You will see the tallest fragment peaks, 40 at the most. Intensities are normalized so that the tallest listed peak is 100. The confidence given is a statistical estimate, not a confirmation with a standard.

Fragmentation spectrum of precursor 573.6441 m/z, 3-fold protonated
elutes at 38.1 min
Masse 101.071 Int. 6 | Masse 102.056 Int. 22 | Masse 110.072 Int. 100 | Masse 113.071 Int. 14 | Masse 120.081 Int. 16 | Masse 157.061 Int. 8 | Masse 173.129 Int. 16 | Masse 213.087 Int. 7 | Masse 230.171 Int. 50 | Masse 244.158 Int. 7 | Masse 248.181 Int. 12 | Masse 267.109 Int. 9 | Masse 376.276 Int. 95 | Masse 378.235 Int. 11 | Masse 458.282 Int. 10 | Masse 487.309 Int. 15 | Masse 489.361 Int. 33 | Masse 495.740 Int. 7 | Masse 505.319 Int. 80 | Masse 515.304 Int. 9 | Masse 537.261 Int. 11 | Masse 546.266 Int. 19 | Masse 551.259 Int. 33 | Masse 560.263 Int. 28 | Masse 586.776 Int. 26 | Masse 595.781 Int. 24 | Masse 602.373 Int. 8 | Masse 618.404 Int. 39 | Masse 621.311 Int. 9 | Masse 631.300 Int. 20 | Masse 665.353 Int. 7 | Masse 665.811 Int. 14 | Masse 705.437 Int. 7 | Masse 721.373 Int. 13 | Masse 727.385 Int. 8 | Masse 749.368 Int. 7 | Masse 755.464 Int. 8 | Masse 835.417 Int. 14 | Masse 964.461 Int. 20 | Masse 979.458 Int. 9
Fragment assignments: {"immonium E": 102.06, "immonium H": 110.07, "immonium F": 120.08, "cleaved tag": 230.17, "internal EH": 267.11, "y1+": 376.28, "y4++": 378.24, "y2+": 489.36, "b7++": 551.26, "y3+": 618.40, "b4+": 721.37, "y4+": 755.46, "b5+": 835.42, "b6+": 964.46}
Suggested sequence: [TMT6plex]-NTEFNEHELK[TMT6plex] (99%)
Mods: a TMT 6/10/11-plex tag on the N-terminus and a TMT 6/10/11-plex tag on K10
Formula: C70[13C]8H121N17[15N]2O24
Precursor error: +3.7 ppm
Species: Oreochromis niloticus
Order taken from the database: N1-F4

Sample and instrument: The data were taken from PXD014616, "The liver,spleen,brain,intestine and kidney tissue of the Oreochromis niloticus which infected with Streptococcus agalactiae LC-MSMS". This one is from Oreochromis niloticus niloticus. Nile tilapia were infected with a virulent Streptococcus agalactiae strain (HN016) or its attenuated passage-derived strain (YM001), alongside uninfected controls, to study how the pathogen causes acute meningitis. Host tissues were analysed by TMT-labelled quantitative proteomics with high-pH peptide fractionation. Sample conditions: fraction: 5. Proteins were digested with trypsin. Acquired on Q Exactive with HCD.